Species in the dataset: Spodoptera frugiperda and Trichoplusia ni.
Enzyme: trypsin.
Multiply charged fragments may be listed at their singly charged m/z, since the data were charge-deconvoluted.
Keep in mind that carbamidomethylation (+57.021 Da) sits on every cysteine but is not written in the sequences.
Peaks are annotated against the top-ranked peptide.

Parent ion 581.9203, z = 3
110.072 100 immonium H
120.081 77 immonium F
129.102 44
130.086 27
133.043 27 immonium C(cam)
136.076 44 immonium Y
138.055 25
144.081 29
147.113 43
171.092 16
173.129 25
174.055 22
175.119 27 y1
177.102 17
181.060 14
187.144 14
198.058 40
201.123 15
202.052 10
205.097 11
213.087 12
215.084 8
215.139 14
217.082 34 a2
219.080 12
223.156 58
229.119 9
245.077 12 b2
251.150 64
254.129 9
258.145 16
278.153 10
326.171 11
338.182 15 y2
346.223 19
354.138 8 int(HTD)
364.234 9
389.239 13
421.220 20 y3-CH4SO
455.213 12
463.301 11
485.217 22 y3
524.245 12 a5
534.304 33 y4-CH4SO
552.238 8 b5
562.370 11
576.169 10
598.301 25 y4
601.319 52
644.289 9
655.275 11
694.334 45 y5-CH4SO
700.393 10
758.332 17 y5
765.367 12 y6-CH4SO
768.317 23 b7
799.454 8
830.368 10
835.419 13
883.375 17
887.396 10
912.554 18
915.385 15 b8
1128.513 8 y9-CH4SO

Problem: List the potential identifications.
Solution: DEGLHTDFACLM(ox)YR - almost certain, 99%

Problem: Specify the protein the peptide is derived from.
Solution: ribonucleoside-diphosphate reductase (SFRICE_000148, A0A2H1W8N5, Spodoptera frugiperda), residues 252 to 265 (other genes whose proteins hold it: 1).

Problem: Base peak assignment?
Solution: m/z 110.072 is identified as immonium H, representing the immonium ion of histidine.